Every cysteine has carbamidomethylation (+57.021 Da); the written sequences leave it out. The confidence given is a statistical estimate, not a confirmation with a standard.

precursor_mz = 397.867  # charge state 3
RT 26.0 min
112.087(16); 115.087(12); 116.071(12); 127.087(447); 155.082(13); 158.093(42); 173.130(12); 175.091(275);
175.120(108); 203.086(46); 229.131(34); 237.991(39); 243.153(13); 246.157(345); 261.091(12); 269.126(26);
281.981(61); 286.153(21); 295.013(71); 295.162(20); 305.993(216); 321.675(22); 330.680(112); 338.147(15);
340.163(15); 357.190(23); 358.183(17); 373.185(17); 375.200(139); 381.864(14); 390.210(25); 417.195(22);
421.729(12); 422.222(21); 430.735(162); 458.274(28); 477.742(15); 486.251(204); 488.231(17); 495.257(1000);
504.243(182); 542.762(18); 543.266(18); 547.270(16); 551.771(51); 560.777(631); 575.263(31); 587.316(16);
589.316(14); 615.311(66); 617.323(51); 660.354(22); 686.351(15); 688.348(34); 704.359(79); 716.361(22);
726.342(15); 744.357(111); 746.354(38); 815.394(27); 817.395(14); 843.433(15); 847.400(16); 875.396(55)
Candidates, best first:
1. AMERSLEEAR (99%)
PTMs: none
Molecular formula: C47H82N16O18S
Calculated monoisotopic mass: 1190.5714 Da
Order taken from the database: none
Marked peaks:
imm R-NH3	112.087
y_1-NH3	158.093
a_2	175.091
y_1	175.120
b_2	203.086
y_2-NH3	229.131
y_2	246.157
internal ME	261.091
internal ER	286.153
y_3-H2O	357.190
internal ERS	373.185
y_3	375.200
internal MER	417.195
y_7-H2O^2	421.729
y_7-NH3^2	422.222
y_7^2	430.735
y_8-H2O^2	486.251
b_4	488.231
y_8^2	495.257
y_4	504.243
a_5	547.270
y_9-H2O^2	551.771
y_9^2	560.777
b_5	575.263
y_5	617.323
a_6	660.354
y_6-H2O	686.351
b_6	688.348
y_6	704.359
b_7	817.395
y_7-NH3	843.433

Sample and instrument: The sample comes from Homo sapiens. Digest: trypsin. Ion dissociation was performed by HCD.